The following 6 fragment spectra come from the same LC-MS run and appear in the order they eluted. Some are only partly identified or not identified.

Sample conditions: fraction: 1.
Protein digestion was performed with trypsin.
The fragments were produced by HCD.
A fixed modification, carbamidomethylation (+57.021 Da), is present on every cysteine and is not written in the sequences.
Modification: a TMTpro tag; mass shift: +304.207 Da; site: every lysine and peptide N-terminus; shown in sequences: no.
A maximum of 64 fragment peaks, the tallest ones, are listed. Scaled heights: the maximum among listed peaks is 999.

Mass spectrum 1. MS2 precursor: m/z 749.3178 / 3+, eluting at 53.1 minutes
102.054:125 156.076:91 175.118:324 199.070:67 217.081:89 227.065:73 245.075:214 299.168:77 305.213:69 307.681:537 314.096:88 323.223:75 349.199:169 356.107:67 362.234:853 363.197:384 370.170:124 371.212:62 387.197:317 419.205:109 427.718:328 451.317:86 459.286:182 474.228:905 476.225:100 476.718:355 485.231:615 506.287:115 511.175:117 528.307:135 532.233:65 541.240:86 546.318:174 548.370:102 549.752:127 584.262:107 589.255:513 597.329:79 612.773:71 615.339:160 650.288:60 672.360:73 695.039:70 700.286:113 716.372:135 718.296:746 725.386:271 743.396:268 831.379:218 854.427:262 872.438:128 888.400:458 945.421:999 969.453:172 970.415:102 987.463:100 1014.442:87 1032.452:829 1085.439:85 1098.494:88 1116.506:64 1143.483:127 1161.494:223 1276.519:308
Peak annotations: {"175.118": "y1 +R", "387.197": "y3 +PD", "474.228": "y4 +S", "589.255": "y5 +D", "718.296": "y6 +E", "831.379": "y7 +L", "888.400": "y8 +G", "945.421": "y9 +G", "1032.452": "y10 +S", "1161.494": "y11 +E", "1276.519": "y12 +D", "362.234": "b1 +G", "459.286": "b2 +P", "546.318": "b3 +S", "970.415": "b6 +S(ph)QE", "1085.439": "b7 +D", "370.170": "y3-17", "700.286": "y6-18", "1014.442": "y10-18", "1143.483": "y11-18", "528.307": "b3-18", "615.339": "b4-98", "743.396": "b5-98", "872.438": "b6-98", "987.463": "b7-98", "1116.506": "b8-98", "199.070": "int. ES-18", "217.081": "int. ES", "227.065": "int. ED-18", "245.075": "int. ED", "102.054": "imm E", "305.213": "tag ion"}
Best match: GPSS(ph)QEDESGGLEDSPDR
Conf.: probable
Theoretical neutral mass: 2244.9344 Da | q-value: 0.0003

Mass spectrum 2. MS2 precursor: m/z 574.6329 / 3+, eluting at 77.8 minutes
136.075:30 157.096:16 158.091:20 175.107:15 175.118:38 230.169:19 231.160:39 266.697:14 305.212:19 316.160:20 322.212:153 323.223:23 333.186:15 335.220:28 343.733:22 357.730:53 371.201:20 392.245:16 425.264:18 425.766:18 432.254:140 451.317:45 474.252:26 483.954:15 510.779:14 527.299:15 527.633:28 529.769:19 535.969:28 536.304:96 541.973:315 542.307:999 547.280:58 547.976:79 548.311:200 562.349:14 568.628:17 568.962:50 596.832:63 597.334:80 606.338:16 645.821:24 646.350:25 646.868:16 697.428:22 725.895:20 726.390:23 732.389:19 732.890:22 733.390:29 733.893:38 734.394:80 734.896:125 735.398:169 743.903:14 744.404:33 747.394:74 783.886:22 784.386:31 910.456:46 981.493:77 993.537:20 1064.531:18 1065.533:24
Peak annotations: {"175.118": "y1 +R", "333.186": "y3 +TG", "432.254": "y4 +V", "547.280": "y5 +D", "646.350": "y6 +V", "747.394": "y7 +T", "910.456": "y8 +Y", "981.493": "y9 +A", "231.160": "b1^2+ +R", "371.201": "b3^2+ +VT(ph)", "645.821": "b8^2+", "158.091": "y1-17", "316.160": "y3-17", "1064.531": "y10-98", "322.212": "b3-98^2+", "357.730": "b4-98^2+", "529.769": "b6-18^2+", "596.832": "b8-98^2+", "541.973": "precursor-98^3+", "568.628": "precursor-18^3+", "136.075": "imm Y", "305.212": "tag ion", "597.334": "b8-98^2+ M+1", "1065.533": "y10-98 M+1"}
Best match: RVT(ph)AYTVDVTGR
Conf.: confident
Theoretical neutral mass: 1720.8834 Da | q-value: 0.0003

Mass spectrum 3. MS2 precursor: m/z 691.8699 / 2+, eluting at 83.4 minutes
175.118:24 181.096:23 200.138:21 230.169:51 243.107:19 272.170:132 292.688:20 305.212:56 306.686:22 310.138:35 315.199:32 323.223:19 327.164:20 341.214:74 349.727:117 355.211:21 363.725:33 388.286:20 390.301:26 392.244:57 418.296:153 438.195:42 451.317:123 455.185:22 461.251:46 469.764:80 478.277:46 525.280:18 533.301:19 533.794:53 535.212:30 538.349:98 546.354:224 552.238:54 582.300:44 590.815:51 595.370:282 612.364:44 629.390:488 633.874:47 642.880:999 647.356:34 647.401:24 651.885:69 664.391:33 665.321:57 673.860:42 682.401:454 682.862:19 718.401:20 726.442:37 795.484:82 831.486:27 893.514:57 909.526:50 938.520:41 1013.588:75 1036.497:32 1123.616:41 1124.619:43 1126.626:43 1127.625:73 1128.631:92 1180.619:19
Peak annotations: {"175.118": "y1 +R", "272.170": "y2 +P", "392.244": "b1 +S", "718.401": "b5", "831.486": "b6 +I", "893.514": "y9-98", "1013.588": "b8-98", "642.880": "precursor-98^2+", "682.862": "precursor-18^2+", "327.164": "int. PATG", "305.212": "tag ion"}
Best match: SPATGILS(ph)PR
Conf.: likely

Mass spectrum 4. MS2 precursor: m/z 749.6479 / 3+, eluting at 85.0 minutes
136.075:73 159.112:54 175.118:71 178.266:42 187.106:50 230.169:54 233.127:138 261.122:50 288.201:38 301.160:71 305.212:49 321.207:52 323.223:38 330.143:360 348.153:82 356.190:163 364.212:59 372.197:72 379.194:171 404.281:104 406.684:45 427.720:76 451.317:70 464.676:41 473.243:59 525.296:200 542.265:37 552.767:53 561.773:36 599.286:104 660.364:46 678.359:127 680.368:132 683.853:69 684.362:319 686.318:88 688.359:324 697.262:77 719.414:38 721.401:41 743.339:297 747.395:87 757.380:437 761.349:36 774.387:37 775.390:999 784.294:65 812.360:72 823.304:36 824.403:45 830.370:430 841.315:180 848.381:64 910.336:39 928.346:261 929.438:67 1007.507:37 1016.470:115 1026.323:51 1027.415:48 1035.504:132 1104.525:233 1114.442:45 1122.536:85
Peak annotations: {"175.118": "y1 +R", "1026.323": "y10", "525.296": "b2 +GY", "688.359": "b3 +Y", "775.390": "b4 +S", "1035.504": "b6 +PY", "1122.536": "b7 +S", "301.160": "y3-98", "372.197": "y4-98", "473.243": "y5-98", "697.262": "y7-98", "784.294": "y8-98", "841.315": "y9-98", "928.346": "y10-98", "464.676": "y10-98^2+", "1027.415": "y11-98", "1114.442": "y12-98", "757.380": "b4-18", "1104.525": "b7-18", "660.364": "a3", "747.395": "a4", "1007.507": "a6", "159.112": "int. SV-28", "187.106": "int. SV", "233.127": "int. PY-28", "261.122": "int. PY", "330.143": "int. YSP-18", "348.153": "int. YSP", "136.075": "imm Y", "305.212": "tag ion"}
Best match: GYYSPYSVSGSGS(ph)TAGS(ph)R
Conf.: probable
Alternatives: GYYSPYSVSGS(ph)GSTAGS(ph)R (unlikely)
Too few site-determining ions to place the modification firmly.
Theoretical neutral mass: 2245.9255 Da

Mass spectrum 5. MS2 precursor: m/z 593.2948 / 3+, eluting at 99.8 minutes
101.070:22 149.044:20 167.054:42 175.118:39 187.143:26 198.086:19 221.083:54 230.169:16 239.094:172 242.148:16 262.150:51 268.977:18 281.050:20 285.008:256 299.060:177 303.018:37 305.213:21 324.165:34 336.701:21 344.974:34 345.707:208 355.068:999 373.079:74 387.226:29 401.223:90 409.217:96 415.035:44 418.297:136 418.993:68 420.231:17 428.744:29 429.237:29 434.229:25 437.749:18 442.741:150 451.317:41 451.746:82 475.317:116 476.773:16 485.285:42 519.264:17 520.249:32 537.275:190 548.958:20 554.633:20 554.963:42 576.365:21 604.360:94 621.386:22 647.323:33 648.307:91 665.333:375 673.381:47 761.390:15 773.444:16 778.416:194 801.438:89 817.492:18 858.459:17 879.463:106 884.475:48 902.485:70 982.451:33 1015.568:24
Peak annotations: {"175.118": "y1 +R", "262.150": "y2 +S", "409.217": "y3 +F", "537.275": "y4 +Q", "665.333": "y5 +Q", "778.416": "y6 +L", "879.463": "y7 +T", "418.297": "b1 +L", "475.317": "b2 +G", "604.360": "b3 +E", "519.264": "y4-18", "520.249": "y4-17", "647.323": "y5-18", "648.307": "y5-17", "324.165": "y5-18^2+", "761.390": "y6-17", "673.381": "b4-98", "801.438": "b5-98", "902.485": "b6-98", "982.451": "b6-18", "1015.568": "b7-98", "576.365": "a3", "101.070": "imm Q", "305.213": "tag ion"}
Best match: LGES(ph)QTLQQFSR
Conf.: confident
Theoretical neutral mass: 1776.8732 Da | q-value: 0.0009

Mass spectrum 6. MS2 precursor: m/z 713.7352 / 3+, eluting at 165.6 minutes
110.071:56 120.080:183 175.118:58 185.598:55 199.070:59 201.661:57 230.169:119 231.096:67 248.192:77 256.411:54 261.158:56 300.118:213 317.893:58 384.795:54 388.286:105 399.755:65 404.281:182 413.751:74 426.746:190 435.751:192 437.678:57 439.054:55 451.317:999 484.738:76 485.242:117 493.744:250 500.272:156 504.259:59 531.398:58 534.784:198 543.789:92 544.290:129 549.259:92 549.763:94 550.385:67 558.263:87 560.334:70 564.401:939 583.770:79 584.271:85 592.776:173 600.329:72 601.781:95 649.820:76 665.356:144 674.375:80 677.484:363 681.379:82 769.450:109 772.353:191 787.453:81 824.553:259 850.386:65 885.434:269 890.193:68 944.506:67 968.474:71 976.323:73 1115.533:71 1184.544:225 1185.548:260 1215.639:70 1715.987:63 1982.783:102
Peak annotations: {"451.317": "y1 +K", "564.401": "y2 +L", "677.484": "y3 +I", "824.553": "y4 +F", "404.281": "b1 +V", "772.353": "b5", "885.434": "b6 +L", "1115.533": "b8 +TE", "560.334": "b3-98", "674.375": "b5-98", "787.453": "b6-98", "968.474": "b7-18", "1184.544": "b9-18", "231.096": "int. TE", "261.158": "int. LF", "120.080": "imm F", "1185.548": "b9-18 M+1"}
Best match: VSS(ph)GGLTESLFILK
Conf.: possible
Alternatives: VS(ph)SGGLTESLFILK (unlikely)
Too few site-determining ions to place the modification firmly.